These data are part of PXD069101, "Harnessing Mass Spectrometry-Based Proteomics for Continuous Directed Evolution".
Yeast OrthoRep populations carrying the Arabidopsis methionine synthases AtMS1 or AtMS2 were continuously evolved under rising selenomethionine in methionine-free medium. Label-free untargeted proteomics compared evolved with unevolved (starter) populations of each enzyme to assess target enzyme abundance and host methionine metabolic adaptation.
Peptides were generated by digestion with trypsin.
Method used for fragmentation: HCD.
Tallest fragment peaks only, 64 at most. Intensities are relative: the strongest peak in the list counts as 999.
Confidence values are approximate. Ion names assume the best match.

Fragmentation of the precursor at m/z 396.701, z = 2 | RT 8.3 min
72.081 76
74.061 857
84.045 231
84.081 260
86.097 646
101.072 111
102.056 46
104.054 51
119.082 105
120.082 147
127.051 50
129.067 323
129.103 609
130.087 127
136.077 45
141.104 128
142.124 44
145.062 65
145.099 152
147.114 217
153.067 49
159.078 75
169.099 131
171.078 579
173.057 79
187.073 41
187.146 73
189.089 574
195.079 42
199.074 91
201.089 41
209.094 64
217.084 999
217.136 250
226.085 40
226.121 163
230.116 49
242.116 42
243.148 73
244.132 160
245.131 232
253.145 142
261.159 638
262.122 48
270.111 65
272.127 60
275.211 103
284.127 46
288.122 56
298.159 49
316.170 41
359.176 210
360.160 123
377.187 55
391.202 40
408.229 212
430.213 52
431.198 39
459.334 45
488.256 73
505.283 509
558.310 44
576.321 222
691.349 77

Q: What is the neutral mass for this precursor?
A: The expression (m/z − 1.00728) × 2 evaluates to 791.387 Da.

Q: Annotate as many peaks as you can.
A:
74.061	a1
84.081	immonium K-17
120.082	immonium F
129.103	y1-18
130.087	y1-17
141.104	internal AP-28
147.114	y1
159.078	internal DA-28
169.099	internal AP
187.073	internal DA
189.089	a2
199.074	b2-18
217.084	b2
217.136	internal PF-28
243.148	y2-18
244.132	y2-17
245.131	internal PF
253.145	y4^2+
261.159	y2
262.122	internal FN
270.111	b3-18
284.127	internal DAP
288.122	b3
316.170	internal APF
359.176	internal PFN
391.202	y3-17
408.229	y3
430.213	internal APFN
431.198	internal DAPF
488.256	y4-17
505.283	y4
576.321	y5
691.349	y6

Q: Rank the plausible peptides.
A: {"TDAPFNK": 0.99}

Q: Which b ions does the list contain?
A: b2 and b3.